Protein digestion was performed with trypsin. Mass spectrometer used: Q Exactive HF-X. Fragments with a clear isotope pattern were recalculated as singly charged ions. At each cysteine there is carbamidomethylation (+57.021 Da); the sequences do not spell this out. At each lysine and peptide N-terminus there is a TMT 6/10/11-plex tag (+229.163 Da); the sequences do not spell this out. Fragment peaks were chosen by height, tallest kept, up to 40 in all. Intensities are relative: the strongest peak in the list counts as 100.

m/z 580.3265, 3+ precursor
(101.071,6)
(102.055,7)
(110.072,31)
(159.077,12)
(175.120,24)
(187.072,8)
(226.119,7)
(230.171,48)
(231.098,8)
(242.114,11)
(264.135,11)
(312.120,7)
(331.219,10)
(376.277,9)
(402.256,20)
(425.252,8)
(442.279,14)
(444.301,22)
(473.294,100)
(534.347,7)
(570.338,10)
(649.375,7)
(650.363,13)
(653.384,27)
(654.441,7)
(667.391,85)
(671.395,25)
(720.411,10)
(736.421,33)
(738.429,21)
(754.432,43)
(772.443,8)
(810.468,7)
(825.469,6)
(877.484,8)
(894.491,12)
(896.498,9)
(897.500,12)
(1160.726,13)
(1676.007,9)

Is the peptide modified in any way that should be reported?
No, there is none to report.

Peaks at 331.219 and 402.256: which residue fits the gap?
The step is 71.037; alanine (A) has residue mass 71.037 and matches it.

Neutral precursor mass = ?
With 1.00728 as the proton mass, (m/z − 1.00728) × 3 = 1737.958 Da.

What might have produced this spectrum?
TAAPTTASAAPQGPLR (confidence 99%)

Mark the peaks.
101.071 imm(Q) | 159.077 internal-AS | 175.120 y1 | 226.119 internal-PQ | 230.171 cleaved tag | 331.219 b1 | 402.256 b2 | 425.252 y4-NH3 | 442.279 y4 | 473.294 b3 | 650.363 y6-NH3 | 653.384 b5-H2O | 667.391 y6 | 671.395 b5 | 738.429 y7 | 754.432 b6-H2O | 772.443 b6 | 825.469 b7-H2O | 896.498 y9

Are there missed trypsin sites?
No, none.

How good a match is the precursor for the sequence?
Against the calculated m/z of 580.3265, the error is 0.0 ppm.